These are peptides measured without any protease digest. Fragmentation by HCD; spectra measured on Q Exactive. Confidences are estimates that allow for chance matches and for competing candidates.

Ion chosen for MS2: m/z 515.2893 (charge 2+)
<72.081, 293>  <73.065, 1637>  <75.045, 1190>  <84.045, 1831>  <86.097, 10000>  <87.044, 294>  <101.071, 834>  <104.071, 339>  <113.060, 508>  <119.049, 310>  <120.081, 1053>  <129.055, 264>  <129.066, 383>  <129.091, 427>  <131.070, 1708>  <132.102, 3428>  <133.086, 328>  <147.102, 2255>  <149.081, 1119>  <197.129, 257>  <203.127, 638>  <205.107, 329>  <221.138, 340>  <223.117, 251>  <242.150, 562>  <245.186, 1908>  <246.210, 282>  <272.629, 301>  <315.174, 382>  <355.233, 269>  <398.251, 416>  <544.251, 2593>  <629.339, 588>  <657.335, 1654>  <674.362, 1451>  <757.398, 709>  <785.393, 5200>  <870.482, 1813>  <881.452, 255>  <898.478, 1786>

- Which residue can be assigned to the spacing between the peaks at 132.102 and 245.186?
  The two peaks differ by 113.084; this matches leucine or isoleucine (L/I), residue mass 113.084.

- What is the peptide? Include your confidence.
  (-17.03)-QEFRIQLL
ID confidence: 99%

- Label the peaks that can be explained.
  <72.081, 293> [?]  <73.065, 1637> [?]  <75.045, 1190> [?]  <84.045, 1831> [a1]  <86.097, 10000> [immonium L/I]  <87.044, 294> [?]  <101.071, 834> [immonium Q]  <104.071, 339> [?]  <113.060, 508> [?]  <119.049, 310> [?]  <120.081, 1053> [immonium F]  <129.055, 264> [?]  <129.066, 383> [?]  <129.091, 427> [?]  <131.070, 1708> [?]  <132.102, 3428> [y1]  <133.086, 328> [?]  <147.102, 2255> [?]  <149.081, 1119> [?]  <197.129, 257> [?]  <203.127, 638> [?]  <205.107, 329> [?]  <221.138, 340> [?]  <223.117, 251> [?]  <242.150, 562> [int. IQ]  <245.186, 1908> [y2]  <246.210, 282> [?]  <272.629, 301> [b4++]  <315.174, 382> [?]  <355.233, 269> [y3-H2O]  <398.251, 416> [int. RIQ]  <544.251, 2593> [b4]  <629.339, 588> [a5]  <657.335, 1654> [b5]  <674.362, 1451> [?]  <757.398, 709> [a6]  <785.393, 5200> [b6]  <870.482, 1813> [a7]  <881.452, 255> [b7-NH3]  <898.478, 1786> [b7]

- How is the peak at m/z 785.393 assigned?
  m/z 785.393 corresponds to b6, i.e. the first 6 residues (QEFRIQ), charge 1+.

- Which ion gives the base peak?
  Peak m/z 86.097 -> immonium L/I: the immonium ion of leucine or isoleucine.

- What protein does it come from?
  Eukaryotic translation initiation factor 3 subunit L (EIF3L, Q9Y262), residues 484 to 491.